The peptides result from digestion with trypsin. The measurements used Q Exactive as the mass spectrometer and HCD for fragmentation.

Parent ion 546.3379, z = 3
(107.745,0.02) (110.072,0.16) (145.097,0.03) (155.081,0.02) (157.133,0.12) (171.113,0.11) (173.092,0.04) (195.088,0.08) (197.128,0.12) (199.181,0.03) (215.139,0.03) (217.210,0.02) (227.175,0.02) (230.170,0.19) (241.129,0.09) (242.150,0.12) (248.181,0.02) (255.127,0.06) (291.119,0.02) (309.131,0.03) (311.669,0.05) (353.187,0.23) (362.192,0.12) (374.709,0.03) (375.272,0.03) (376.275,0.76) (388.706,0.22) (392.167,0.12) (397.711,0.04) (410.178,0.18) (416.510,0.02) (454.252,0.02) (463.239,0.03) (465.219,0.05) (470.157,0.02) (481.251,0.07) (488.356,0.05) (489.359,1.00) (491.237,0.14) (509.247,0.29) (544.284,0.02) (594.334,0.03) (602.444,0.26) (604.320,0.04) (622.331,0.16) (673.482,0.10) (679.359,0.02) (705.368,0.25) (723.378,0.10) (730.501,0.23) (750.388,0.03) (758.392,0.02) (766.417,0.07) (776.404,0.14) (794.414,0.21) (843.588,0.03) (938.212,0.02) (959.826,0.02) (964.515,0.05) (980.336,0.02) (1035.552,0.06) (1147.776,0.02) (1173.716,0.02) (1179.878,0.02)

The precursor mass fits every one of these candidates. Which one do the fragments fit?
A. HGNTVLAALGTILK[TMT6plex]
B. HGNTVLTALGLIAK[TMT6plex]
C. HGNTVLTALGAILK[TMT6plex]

Pick C, HGNTVLTALGAILK[TMT6plex]. b and y ions that find a matching peak: 11 for A, 17 for B and 20 for C.

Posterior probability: 99%
Annotated peaks: 376.275 = y1+, 489.359 = y2+, 602.444 = y3+, 673.482 = y4+, 730.501 = y5+, 843.588 = y6+, 195.088 = b2+, 309.131 = b3+, 410.178 = b4+, 509.247 = b5+, 255.127 = b5++, 622.331 = b6+, 311.669 = b6++, 723.378 = b7+, 362.192 = b7++, 794.414 = b8+, 397.711 = b8++, 454.252 = b9++, 964.515 = b10+, 1035.552 = b11+, 291.119 = b3-H2O+, 392.167 = b4-H2O+, 491.237 = b5-H2O+, 604.320 = b6-H2O+, 705.368 = b7-H2O+, 353.187 = b7-H2O++, 776.404 = b8-H2O+, 388.706 = b8-H2O++, 481.251 = a5+, 594.334 = a6+, 766.417 = a8+, 145.097 = TA-CO internal, 155.081 = TA-H2O internal, 171.113 = LG internal, 173.092 = TA internal, 197.128 = LT-H2O internal, 199.181 = IL-CO internal, 215.139 = LT internal, 227.175 = IL internal, 242.150 = ALG internal, 110.072 = immonium H, 230.170 = cleaved tag